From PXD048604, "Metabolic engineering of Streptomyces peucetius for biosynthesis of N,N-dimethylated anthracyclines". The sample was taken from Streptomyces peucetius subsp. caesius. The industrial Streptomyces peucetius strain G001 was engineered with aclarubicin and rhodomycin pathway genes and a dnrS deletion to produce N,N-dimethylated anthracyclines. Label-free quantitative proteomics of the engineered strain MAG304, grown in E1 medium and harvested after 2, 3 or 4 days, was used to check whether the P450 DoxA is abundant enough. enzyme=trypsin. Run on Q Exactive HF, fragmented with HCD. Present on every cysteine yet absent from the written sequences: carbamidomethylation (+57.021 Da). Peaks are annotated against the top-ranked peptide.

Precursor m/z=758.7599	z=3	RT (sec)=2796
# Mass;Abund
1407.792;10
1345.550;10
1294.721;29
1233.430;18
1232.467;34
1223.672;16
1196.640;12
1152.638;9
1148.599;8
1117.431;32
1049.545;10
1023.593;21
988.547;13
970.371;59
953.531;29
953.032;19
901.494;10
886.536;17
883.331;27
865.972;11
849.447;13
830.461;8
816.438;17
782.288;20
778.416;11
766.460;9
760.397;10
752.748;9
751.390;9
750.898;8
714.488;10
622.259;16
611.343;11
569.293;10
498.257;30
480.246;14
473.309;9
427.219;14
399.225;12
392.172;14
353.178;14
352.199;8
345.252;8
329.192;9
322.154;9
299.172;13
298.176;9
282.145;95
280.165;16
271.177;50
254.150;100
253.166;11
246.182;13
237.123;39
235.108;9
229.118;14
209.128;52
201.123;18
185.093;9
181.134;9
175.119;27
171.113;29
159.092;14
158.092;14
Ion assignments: none
Leading candidate: no confident match
Measured neutral mass: 2273.258 Da